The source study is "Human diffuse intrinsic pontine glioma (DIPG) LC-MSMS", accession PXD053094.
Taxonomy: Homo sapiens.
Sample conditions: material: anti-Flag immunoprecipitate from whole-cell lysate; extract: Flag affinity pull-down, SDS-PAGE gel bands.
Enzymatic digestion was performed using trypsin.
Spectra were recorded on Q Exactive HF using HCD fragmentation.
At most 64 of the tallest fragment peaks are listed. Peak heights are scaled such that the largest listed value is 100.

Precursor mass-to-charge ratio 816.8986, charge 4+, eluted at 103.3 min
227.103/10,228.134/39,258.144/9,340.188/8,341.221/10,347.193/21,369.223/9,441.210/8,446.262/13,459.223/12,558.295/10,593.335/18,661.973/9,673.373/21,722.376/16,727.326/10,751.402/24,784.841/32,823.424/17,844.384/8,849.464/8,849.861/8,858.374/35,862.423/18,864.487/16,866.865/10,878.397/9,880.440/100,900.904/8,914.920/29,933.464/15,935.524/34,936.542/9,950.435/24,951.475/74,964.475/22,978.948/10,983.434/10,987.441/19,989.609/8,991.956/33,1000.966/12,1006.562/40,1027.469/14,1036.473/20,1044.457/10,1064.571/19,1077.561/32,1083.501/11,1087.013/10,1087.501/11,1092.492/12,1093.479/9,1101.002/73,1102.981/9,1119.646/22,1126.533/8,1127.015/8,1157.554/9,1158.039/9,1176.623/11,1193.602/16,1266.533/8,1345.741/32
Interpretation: LNLQSVTEQSSLDDFLATAELAGTEFVAEK with a potassium ion in place of a proton (+37.956 Da); the site is not settled
Certainty: 40%
Other contenders: anything else (60%)
Interpreted peaks: 228.134 [b2] | 258.144 [y2-H2O] | 341.221 [b3] | 347.193 [y3] | 446.262 [y4] | 593.335 [y5] | 722.376 [y6] | 823.424 [y7] | 862.423 [y8-H2O] | 880.440 [y8] | 933.464 [y9-H2O] | 951.475 [y9] | 1064.571 [y10] | 1126.533 [y21++] | 1193.602 [y11]